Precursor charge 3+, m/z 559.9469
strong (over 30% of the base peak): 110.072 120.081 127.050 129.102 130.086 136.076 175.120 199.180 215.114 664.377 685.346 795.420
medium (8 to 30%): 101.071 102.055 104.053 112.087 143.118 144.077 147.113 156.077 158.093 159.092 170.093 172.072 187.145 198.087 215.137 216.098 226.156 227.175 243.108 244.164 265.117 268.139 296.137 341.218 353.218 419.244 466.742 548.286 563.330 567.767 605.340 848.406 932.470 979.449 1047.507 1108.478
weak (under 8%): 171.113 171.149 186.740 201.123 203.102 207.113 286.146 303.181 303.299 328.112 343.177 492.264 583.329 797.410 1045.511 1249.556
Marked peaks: 120.081 immonium F, 110.072 immonium H, 199.180 a2, 175.120 y1, 664.377 y5, 795.420 y6, 932.470 y7, 227.175 b2, 466.742 y7(2+), 158.093 y1-NH3, 101.071 immonium Q, 112.087 immonium R-NH3, 1047.507 y8, 104.053 immonium M, 215.137 internal-LT, 567.767 y9(2+), 563.330 y4, 187.145 internal-LT-CO, 1249.556 y10, 303.181 y2, 286.146 y2-NH3, 203.102 internal-TT
Putative peptide: LLTTN[+0.9840]SDHMTFLQR
Probability correct: 0.99
PTMs: deamidation on N5; Molecular formula: C72H116N20O24S; Calculated mass: 1676.8192 Da; Mass error: -0.2 ppm; Bonds covered: 10 of 13; Precursor neutral mass: 1676.819 Da; Residues the ladder does not order: F11-L12

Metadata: Species: Homo sapiens. Sample details: material: liver tissue; method: LC-MS/MS, Q Exactive HF. For digestion, trypsin was used. The spectra were recorded with HCD fragmentation.